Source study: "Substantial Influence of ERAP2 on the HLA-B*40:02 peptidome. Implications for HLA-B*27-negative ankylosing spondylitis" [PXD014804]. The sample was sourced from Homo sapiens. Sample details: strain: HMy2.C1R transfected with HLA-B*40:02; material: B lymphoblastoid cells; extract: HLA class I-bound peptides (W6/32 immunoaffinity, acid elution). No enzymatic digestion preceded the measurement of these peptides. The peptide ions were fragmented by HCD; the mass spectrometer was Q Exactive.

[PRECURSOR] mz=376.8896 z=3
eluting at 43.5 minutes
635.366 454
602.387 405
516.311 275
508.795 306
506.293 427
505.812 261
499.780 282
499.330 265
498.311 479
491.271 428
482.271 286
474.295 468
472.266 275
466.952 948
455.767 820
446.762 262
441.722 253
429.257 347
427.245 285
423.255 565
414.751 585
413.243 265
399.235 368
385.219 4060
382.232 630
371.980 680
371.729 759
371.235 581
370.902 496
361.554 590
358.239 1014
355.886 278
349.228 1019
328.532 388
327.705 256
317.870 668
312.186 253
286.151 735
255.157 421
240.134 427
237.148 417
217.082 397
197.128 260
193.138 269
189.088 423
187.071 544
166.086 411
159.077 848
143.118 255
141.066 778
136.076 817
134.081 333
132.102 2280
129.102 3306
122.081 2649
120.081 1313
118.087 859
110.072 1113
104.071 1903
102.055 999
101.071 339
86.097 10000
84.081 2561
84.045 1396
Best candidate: REVLHKFTV
Match confidence: very strong
Monoisotopic mass: 1127.6451 Da
Share of listed intensity explained: 46%
Cleavages seen: 7 of 8
Protein: Eukaryotic peptide chain release factor subunit 1 (ETF1, P62495)
Protein positions: 166-174
Observed mass: 1127.647 Da
Peak labels:
imm(E-H2O) 84.045
imm(K-NH3) 84.081
imm(L/I) 86.097
imm(E) 102.055
imm(H) 110.072
y1+ 118.087
imm(F) 120.081
b2+ 286.151
b6++ 382.232
b3+ 385.219
b7-H2O++ 446.762
b7++ 455.767
b4+ 498.311
b8++ 506.293
b5+ 635.366